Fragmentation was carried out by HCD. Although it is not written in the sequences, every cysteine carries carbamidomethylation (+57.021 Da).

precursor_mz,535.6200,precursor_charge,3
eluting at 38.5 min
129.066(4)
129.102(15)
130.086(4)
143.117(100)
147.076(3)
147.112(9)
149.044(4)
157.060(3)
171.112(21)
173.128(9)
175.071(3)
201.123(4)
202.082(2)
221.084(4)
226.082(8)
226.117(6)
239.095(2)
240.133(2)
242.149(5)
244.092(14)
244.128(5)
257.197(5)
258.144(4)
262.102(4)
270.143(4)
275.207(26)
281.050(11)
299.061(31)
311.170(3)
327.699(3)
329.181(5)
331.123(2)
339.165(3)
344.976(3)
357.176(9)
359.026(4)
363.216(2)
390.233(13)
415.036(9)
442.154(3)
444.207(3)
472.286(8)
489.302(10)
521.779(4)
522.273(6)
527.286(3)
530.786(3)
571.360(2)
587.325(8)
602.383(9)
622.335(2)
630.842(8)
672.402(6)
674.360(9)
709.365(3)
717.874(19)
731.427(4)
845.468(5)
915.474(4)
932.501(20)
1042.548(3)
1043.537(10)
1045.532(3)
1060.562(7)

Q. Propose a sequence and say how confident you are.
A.
- GLSSSLQSNELVDKK, confident, 99%

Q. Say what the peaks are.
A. y1-H2O at 129.102 | y1-NH3 at 130.086 | a2 at 143.117 | internal SS-CO at 147.076 | y1 at 147.112 | internal SS-H2O at 157.060 | b2 at 171.112 | internal LS-CO at 173.128 | internal SS at 175.071 | internal LS at 201.123 | internal SN at 202.082 | internal NE-H2O at 226.082 | b3-H2O at 240.133 | internal LQ at 242.149 | internal NE at 244.092 | internal DK at 244.128 | y2-H2O at 257.197 | b3 at 258.144 | internal SSS at 262.102 | y2 at 275.207 | internal SLQ-H2O at 311.170 | internal SLQ at 329.181 | internal SNE at 331.123 | internal NEL-H2O at 339.165 | internal NEL at 357.176 | y3 at 390.233 | internal SNEL at 444.207 | y4 at 489.302 | y9-H2O 2+ at 521.779 | y9-NH3 2+ at 522.273 | b6-H2O at 527.286 | y9 2+ at 530.786 | y10 2+ at 587.325 | y5 at 602.383 | y11 2+ at 630.842 | y12 2+ at 674.360 | y13-NH3 2+ at 709.365 | y13 2+ at 717.874 | y6 at 731.427 | y7 at 845.468 | y8-NH3 at 915.474 | y8 at 932.501 | y9-H2O at 1042.548 | y9-NH3 at 1043.537 | y9 at 1060.562

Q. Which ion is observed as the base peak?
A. m/z 143.117 is identified as a2, representing the first 2 residues (GL), charge 1+, minus CO.

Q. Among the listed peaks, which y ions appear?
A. y1, y2, y3, y4, y5, y6, y7, y8, y9, y10, y11, y12 and y13.

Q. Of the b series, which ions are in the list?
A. b2 and b3.

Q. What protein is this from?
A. Zinc finger CCHC domain-containing protein 7 (ZCCHC7, Q8N3Z6), residues 118 to 132.